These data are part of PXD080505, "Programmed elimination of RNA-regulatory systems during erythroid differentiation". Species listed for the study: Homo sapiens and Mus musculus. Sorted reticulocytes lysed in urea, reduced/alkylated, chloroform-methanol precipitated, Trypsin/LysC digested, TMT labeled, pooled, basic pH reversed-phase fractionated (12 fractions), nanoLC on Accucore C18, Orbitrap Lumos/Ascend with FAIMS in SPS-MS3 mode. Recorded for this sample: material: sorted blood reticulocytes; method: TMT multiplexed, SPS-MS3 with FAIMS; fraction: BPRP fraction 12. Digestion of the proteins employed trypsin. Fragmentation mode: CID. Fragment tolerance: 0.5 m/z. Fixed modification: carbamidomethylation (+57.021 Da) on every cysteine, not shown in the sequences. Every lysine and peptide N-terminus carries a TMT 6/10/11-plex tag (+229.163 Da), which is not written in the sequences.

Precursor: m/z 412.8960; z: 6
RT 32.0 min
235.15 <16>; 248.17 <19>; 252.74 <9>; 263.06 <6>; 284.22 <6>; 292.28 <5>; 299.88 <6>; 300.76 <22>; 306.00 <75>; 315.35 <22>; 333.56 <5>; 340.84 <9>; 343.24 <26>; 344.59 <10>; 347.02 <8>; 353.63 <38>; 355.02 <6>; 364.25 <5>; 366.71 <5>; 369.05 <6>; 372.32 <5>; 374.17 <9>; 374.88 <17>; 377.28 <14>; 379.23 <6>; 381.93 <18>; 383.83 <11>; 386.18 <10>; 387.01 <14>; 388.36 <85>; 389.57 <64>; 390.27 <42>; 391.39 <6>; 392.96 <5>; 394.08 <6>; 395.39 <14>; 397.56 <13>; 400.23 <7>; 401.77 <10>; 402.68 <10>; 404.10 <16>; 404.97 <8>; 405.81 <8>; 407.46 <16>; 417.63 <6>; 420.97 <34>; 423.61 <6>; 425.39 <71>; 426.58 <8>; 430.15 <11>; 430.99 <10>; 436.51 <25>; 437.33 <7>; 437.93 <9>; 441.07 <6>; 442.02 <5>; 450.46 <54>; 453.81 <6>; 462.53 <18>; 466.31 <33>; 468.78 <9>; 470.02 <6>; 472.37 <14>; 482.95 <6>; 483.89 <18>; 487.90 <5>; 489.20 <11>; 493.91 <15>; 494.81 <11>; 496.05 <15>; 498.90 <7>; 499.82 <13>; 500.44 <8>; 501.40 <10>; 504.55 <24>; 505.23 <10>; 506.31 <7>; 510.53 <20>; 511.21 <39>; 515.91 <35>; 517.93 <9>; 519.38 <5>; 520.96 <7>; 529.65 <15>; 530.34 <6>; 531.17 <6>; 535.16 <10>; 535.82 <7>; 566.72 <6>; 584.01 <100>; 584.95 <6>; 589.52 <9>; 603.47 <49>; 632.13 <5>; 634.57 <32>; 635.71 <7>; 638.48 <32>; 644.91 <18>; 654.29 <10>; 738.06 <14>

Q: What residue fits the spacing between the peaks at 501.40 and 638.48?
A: Subtraction gives 137.08, which matches the residue mass of histidine (H) (137.06).

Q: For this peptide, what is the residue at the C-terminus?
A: It is lysine (K).

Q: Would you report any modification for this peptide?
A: Negative.

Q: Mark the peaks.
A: 450.46 is y6(2+); 584.01 is y9(2+) +PAV; 634.57 is y10(2+) +T; 343.24 is b1 +L; 501.40 is b3 +AS; 638.48 is b4 +H; 388.36 is b5(2+) +H; 603.47 is b9(2+); 738.06 is b12(2+) +TPA

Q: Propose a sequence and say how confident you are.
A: LASHHPADFTPAVHASLDK
Match probability: 95%

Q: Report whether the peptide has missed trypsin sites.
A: Zero.

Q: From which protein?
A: Hemoglobin subunit alpha (Hba, P01942, Mus musculus), residues 110 to 128 (not unique: other genes encoding it, 5).